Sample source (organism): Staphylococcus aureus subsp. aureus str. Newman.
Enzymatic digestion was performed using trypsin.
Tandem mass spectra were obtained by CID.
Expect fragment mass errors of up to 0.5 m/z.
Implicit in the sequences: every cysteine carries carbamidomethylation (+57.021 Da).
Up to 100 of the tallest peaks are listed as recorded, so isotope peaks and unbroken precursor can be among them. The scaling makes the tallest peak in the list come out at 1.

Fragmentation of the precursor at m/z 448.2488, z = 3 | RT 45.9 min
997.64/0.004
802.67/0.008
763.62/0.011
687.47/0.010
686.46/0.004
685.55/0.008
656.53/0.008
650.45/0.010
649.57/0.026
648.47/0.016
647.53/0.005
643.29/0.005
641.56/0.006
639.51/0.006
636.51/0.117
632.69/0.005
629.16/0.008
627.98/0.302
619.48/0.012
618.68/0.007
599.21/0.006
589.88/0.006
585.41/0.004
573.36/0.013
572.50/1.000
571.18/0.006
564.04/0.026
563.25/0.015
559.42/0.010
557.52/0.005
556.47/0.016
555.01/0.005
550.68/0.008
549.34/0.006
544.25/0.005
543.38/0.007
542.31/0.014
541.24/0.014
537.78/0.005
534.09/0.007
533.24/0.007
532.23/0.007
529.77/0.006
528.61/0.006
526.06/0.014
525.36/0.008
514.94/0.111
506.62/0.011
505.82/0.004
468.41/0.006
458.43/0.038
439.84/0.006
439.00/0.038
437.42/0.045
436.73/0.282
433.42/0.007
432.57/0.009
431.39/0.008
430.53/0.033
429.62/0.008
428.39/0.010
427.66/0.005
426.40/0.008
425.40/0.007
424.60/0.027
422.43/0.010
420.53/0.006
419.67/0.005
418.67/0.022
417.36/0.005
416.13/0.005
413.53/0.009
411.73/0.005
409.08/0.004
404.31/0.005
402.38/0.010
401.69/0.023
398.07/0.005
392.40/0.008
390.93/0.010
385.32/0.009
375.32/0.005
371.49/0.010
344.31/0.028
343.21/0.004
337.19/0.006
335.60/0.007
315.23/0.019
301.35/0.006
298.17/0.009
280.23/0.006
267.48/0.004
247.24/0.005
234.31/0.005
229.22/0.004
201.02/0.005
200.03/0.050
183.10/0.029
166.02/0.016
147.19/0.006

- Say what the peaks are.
  y(10)++: 572.50
y(11)++: 636.51
y(9)++: 514.94
b(2): 200.03
y(8)++: 458.43
b(2)-NH3: 183.10
y(6)++: 344.31
y(11)+++: 424.60
y(7)++: 401.69

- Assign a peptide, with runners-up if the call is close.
  AQDIIDKNNALK (firm)

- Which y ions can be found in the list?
  y6, y7, y8, y9, y10 and y11.

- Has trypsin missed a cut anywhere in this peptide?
  1 found, after K7.

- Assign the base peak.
  m/z 572.50 is assigned as y(10)++, that is, the last 10 residues (DIIDKNNALK), charge 2+.

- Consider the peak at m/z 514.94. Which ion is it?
  The peak at m/z 514.94 belongs to y(9)++, i.e. the last 9 residues (IIDKNNALK), charge 2+.